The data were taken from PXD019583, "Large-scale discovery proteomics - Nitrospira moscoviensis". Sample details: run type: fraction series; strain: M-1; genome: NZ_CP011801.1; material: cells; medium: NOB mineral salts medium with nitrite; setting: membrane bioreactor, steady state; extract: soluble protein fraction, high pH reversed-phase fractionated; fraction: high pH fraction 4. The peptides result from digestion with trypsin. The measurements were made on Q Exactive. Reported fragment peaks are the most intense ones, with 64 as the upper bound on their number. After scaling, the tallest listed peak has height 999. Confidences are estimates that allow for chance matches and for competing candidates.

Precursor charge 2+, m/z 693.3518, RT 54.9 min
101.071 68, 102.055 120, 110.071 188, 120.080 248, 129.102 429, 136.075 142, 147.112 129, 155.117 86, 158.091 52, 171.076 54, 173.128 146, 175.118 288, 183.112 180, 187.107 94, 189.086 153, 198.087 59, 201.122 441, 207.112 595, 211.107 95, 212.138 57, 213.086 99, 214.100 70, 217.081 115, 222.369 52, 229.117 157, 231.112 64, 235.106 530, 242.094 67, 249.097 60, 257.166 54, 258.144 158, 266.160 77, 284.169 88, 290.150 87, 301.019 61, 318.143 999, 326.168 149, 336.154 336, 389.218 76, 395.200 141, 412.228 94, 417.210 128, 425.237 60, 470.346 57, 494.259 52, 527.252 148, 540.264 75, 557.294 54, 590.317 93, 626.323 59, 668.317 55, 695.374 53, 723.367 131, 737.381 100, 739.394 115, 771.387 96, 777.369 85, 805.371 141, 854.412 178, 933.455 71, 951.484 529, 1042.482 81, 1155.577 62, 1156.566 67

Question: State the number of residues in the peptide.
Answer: The peptide has 12 residues.

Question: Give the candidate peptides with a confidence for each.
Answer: SFTVPDLVDQHK
Est. probability: 99%

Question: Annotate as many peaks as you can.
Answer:
* 101.07 = imm(Q)
* 110.07 = imm(H)
* 120.08 = imm(F)
* 129.10 = y1-H2O
* 147.11 = y1
* 173.13 = int TV-CO
* 183.11 = int TV-H2O
* 201.12 = int TV
* 207.11 = a2
* 213.09 = int PD
* 229.12 = int DL
* 235.11 = b2
* 266.16 = y2-H2O
* 284.17 = y2
* 318.14 = b3-H2O
* 326.17 = int PDL
* 336.15 = b3
* 395.20 = y3-NH3
* 412.23 = y3
* 417.21 = b4-H2O
* 425.24 = int VPDL
* 527.25 = y4
* 540.26 = int PDLVD
* 626.32 = y5
* 668.32 = int PDLVDQ
* 951.48 = y8

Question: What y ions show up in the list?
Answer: y1, y2, y3, y4, y5 and y8.

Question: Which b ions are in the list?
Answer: b2 and b3.